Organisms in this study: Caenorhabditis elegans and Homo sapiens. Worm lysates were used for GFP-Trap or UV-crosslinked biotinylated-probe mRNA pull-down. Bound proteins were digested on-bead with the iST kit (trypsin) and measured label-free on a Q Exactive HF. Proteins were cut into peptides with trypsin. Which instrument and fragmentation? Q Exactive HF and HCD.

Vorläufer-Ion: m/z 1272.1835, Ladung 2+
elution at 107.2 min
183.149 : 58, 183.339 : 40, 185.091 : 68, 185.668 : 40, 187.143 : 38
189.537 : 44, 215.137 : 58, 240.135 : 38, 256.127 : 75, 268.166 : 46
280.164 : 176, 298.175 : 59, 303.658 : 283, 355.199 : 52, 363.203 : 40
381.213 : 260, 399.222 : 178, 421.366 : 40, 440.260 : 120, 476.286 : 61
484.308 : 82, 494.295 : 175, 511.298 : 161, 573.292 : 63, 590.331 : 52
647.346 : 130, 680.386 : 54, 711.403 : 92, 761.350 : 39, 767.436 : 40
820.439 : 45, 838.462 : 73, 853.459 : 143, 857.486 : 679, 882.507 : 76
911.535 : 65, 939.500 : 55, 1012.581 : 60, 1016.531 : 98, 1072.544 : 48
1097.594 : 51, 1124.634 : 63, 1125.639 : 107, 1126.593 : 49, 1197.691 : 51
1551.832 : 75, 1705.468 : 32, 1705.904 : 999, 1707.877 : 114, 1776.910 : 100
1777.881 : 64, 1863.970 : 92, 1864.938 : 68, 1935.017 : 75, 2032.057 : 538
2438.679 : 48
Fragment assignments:
440.26	y4
511.30	y5
711.40	y7
911.54	y9
1012.58	y10
1551.83	y15
1705.90	y17
853.46	y17++
1863.97	y19
1935.02	y20
2032.06	y21
1016.53	y21++
185.09	b2
298.18	b3
399.22	b4
680.39	b7
767.44	b8
838.46	b9
280.16	b3-H2O
381.21	b4-H2O
494.30	b5-H2O
187.14	internal-LT-CO
215.14	internal-LT
240.14	internal-APA
256.13	internal-PAS
268.17	internal-VAP
Best candidate: PSLTLPASAPGPEEALTTVTVAPAPR - 99%
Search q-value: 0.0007
Protein match: Protein PRRC2A (PRRC2A, P48634)
Protein's organism: Homo sapiens
Neutral mass: 2542.352 Da
Order taken from the database: P1-S2, P10-G11, P12-L16, T18-V19, T20-V21, P23-R26